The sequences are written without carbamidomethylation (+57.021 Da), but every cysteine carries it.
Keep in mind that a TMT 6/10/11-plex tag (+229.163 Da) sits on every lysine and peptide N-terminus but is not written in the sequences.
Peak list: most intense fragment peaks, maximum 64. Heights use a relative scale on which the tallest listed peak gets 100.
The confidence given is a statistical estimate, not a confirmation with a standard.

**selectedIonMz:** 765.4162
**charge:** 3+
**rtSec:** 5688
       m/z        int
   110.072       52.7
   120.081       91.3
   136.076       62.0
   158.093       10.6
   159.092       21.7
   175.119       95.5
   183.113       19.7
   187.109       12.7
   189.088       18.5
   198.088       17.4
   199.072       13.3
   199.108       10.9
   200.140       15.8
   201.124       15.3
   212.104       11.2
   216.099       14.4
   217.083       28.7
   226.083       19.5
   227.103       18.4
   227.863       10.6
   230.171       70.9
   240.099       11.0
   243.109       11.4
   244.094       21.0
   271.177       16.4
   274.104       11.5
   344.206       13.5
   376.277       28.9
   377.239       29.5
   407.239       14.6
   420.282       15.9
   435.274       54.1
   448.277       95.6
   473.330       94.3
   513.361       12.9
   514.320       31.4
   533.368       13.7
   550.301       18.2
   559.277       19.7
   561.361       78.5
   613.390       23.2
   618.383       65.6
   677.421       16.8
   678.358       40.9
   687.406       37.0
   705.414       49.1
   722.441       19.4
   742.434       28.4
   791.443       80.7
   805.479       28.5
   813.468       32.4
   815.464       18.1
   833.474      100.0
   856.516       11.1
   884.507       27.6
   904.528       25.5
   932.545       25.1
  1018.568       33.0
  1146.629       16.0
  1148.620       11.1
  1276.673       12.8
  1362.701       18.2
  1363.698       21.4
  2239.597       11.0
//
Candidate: FAIGSQVSEQNILQDFLR
Est. probability: 0.99
Alternatives: none
Modified residues: only the fixed ones
Theoretical neutral mass: 2293.2269 Da
Mass error: -0.1 ppm
Matched intensity: 67%
Bond coverage: 15 of 17
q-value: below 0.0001
Order not shown by the fragments: S8-E9, F16-L17
Interpreted peaks:
b6 833.474
b2 448.277
y1 175.119
imm(F) 120.081
y6 791.443
b3 561.361
cleaved tag 230.171
b4 618.383
y3 435.274
b5 705.414
y5 678.358
b5-H2O 687.406
y8 1018.568
b1 377.239
int SE 217.083
a6 805.479
y7 904.528
b7 932.545
y11 isotope 1363.698
int QD 244.094
int SE-CO 189.088
y11 1362.701
y4 550.301
b6-H2O 815.464
int SQ-H2O 198.088
a5 677.421
y2-NH3 271.177
y9 1146.629
a2 420.282
int SQ 216.099
a3 533.368
int SE-H2O 199.072
b10 1276.673
int VS 187.109
int QN 243.109
b9 1148.620
y1-NH3 158.093

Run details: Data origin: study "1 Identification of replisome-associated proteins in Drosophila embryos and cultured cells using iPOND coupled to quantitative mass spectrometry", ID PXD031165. organism=Drosophila melanogaster. Conditions of this sample: extract: iPOND streptavidin pull-down of EdU-labelled nascent chromatin; multiplexed conditions: EdU pulse and thymidine chase replicates. Peptides were generated by digestion with trypsin. The technique used to fragment the peptides was HCD.